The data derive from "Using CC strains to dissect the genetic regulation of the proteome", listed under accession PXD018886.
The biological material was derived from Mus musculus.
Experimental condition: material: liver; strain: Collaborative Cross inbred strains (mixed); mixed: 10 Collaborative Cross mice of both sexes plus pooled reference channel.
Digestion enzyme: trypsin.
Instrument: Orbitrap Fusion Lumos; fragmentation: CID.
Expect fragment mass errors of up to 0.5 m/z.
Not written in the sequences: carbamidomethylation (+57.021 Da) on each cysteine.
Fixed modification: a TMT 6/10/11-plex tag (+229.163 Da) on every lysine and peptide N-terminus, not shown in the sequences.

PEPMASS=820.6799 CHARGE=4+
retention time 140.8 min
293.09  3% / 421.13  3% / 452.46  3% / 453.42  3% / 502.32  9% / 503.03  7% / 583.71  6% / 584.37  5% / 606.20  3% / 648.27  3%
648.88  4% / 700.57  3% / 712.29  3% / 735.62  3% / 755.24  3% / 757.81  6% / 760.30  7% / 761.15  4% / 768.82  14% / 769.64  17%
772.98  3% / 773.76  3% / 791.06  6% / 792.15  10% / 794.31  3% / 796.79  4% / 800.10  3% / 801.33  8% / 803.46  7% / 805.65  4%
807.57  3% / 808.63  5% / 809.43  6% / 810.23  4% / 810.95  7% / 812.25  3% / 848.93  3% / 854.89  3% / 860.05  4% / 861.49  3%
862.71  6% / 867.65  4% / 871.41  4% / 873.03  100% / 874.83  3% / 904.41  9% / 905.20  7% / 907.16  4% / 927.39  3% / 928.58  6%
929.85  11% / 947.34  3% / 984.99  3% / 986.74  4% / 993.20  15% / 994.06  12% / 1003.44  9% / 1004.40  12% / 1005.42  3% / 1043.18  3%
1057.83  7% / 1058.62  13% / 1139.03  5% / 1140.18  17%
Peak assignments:
993.20: y19++
1139.03: y21++ +YE
904.41: b6+
1003.44: b7+ +V
502.32: b7++
768.82: b11++
Sequence: LTAFELVYEQIPATLITDSM(ox)AAAAMAHR, low; or LTAFELVYEQIPATLITDSMAAAAM(ox)AHR, very low
These differ only in where the modification sits.
Source protein: Methylthioribose-1-phosphate isomerase (Mri1, Q9CQT1)
Protein's organism: Mus musculus
Observed mass: 3278.690 Da